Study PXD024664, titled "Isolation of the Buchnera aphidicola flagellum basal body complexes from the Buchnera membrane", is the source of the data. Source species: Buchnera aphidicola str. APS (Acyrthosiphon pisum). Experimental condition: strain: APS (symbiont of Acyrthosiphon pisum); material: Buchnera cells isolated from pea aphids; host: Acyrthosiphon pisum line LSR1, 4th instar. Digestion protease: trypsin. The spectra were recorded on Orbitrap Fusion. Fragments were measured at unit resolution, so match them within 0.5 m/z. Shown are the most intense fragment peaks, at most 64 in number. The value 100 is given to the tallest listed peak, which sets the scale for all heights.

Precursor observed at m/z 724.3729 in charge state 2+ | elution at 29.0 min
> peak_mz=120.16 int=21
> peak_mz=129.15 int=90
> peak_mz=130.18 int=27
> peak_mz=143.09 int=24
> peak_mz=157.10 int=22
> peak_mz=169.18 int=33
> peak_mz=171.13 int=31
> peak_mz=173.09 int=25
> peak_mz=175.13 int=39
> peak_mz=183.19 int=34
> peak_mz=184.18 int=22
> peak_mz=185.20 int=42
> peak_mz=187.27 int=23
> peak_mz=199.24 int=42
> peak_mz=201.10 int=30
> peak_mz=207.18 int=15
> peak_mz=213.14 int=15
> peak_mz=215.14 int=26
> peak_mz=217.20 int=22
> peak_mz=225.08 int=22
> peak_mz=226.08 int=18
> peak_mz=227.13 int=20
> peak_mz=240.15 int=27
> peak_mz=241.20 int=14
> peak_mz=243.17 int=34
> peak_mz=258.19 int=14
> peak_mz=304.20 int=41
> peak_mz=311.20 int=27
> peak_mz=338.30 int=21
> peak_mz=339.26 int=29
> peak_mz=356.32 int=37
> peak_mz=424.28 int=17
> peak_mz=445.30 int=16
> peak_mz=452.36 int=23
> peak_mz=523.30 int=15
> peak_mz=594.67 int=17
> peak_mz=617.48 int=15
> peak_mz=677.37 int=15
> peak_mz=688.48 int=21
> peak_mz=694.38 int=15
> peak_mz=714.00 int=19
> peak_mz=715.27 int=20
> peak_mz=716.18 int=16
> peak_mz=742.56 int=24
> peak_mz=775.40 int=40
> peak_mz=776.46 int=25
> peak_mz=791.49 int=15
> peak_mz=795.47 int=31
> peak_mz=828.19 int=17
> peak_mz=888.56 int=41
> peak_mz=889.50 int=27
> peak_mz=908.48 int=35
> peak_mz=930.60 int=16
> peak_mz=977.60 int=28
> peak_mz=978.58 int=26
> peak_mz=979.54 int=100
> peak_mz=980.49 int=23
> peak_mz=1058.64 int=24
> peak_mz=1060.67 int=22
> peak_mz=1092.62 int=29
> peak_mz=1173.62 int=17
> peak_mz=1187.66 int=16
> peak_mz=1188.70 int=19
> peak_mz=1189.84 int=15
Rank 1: QNLIALTSTSDER
Certainty: secure, 99%
Not ruled out: none found
Precursor mass error: -0.1 ppm
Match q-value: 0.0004
Observed mass: 1446.731 Da
Order not fixed by the main ion series: Q1-N2, S8-D11
Peak assignments:
  157.10 y1-H2O
  175.13 y1
  215.14 a2
  225.08 b2-H2O
  243.17 b2
  304.20 y2
  338.30 b3-H2O
  339.26 b3-NH3
  356.32 b3
  452.36 b4-NH3
  523.30 b5-NH3
  677.37 y6-NH3
  694.38 y6
  795.47 y7
  908.48 y8
  979.54 y9
  980.49 y9 iso1
  1092.62 y10
  1187.66 y11-H2O
  1188.70 y11-NH3
  1189.84 y11-NH3 iso1